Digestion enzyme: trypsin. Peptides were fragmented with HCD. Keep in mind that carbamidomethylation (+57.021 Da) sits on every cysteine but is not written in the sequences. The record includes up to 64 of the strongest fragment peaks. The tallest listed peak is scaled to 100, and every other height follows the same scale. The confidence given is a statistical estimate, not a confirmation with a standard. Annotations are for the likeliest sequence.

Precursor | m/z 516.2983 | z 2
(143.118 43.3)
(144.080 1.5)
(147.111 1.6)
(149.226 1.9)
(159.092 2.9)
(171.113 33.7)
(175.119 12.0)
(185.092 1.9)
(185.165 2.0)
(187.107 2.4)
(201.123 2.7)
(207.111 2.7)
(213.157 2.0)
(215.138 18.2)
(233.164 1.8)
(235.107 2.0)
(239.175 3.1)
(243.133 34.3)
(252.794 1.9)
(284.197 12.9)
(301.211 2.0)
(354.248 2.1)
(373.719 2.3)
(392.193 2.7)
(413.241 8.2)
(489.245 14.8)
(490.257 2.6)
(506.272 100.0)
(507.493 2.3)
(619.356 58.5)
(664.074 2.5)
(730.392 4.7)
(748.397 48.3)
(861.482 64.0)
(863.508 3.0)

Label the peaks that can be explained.
175.119 (y1 +R) | 506.272 (y4 +PSF) | 619.356 (y5 +I) | 748.397 (y6 +E) | 861.482 (y7 +L) | 171.113 (b2 +AV) | 284.197 (b3 +L) | 413.241 (b4 +E) | 392.193 (y3-NH3) | 489.245 (y4-NH3) | 730.392 (y6-H2O) | 143.118 (a2) | 185.092 (int(PS)) | 185.165 (int(VL-CO)) | 207.111 (int(SF-CO)) | 213.157 (int(VL)) | 215.138 (int(LE-CO)) | 235.107 (int(SF)) | 243.133 (int(LE))

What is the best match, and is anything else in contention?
{"AVLEIPSFR": "99%"}

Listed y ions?
y1, y4, y5, y6 and y7.

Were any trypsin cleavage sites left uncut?
No, none.

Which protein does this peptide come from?
Carboxy-terminal processing protease (B9G79_12550, A0A1Z3NA75, Bdellovibrio bacteriovorus), residues 193 to 201.

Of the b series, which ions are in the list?
b2, b3 and b4.